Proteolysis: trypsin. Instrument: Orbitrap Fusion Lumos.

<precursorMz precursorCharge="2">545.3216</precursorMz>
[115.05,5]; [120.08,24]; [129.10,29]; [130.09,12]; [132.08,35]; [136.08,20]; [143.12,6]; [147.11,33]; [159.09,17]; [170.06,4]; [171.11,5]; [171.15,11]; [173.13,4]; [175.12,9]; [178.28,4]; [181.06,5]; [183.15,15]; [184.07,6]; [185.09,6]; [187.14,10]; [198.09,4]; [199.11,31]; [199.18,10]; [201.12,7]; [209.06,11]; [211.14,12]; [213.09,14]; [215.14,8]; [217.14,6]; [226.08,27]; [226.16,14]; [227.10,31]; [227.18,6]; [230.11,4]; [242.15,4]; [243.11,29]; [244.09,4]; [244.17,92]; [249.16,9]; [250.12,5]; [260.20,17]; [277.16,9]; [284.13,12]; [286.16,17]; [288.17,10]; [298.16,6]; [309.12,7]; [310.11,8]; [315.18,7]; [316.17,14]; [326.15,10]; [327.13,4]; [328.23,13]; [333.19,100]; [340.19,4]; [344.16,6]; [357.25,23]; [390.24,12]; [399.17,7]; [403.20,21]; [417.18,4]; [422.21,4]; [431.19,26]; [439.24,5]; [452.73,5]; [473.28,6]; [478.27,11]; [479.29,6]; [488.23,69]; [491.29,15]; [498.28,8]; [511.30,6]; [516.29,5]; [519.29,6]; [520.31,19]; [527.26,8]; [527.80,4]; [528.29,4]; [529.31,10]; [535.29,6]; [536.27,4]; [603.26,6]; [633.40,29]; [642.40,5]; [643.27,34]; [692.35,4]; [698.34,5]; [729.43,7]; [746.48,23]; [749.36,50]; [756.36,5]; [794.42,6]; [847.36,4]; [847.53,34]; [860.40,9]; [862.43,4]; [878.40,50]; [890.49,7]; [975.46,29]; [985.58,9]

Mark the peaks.
147.11	y1 +K
244.17	y2 +P
357.25	y3 +L
520.31	y4 +Y
633.40	y5 +L
746.48	y6 +I
847.53	y7 +T
243.11	b2 +NQ
344.16	b3 +T
129.10	y1-H2O
130.09	y1-NH3
226.16	y2-H2O
479.29	y8-H2O^2
226.08	b2-NH3
326.15	b3-H2O
327.13	b3-NH3
439.24	b4-H2O
316.17	a3
328.23	internal-TIL
390.24	internal-ILY
491.29	internal-TILY
136.08	imm(Y)

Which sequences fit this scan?
* NQTILYLPK [99%]

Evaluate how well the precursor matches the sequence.
Calculated m/z: 545.3188; error: +5.2 ppm.

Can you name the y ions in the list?
y1, y2, y3, y4, y5, y6 and y7.

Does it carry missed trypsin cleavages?
It has none.

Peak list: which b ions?
b2 and b3.